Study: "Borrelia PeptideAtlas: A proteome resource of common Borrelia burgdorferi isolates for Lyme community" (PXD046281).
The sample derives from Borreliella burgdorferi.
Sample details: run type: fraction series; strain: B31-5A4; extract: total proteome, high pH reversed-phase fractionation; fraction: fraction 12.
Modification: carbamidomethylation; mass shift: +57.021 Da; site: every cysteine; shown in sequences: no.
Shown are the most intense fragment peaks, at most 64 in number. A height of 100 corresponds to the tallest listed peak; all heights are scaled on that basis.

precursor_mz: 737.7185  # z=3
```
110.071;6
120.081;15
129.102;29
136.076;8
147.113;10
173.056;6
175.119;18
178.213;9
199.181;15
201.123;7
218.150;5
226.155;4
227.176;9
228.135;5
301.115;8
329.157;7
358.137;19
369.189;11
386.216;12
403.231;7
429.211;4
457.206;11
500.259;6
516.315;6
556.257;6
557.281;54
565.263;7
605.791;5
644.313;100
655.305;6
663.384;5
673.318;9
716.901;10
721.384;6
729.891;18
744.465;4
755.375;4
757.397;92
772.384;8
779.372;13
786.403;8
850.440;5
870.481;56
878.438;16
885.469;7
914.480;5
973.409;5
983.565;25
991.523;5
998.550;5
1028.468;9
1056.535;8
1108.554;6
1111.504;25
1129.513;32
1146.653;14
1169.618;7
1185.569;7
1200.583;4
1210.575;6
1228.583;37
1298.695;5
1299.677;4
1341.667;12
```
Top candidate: [Acetyl]-EQ[Deamidated]GVVNDKDTVIIISGNPNR
Assignment confidence: likely, 75%
Could also be: [Acetyl]-EQGVVN[Deamidated]DKDTVIIISGNPNR, unlikely, 15%
The doubt is over which residue is modified.
Measured neutral mass: 2210.134 Da
Peak labels (best match): 644.313 y6, 757.397 y7, 870.481 y8, 557.281 y5, 1228.583 b11, 1129.513 b10, 983.565 y9, 1111.504 b10-H2O, 358.137 b3, 175.119 y1, 199.181 internal II-CO, 1341.667 b12, 386.216 y3, 457.206 b4, 369.189 y3-NH3, 1028.468 b9, 227.176 internal II, 301.115 b2, 565.263 b10^2, 201.123 internal TV, 1210.575 b11-H2O, 500.259 y4, 556.257 b5, 605.791 b11-H2O^2, 1298.695 y12, 1299.677 y12 iso1, 1200.583 a11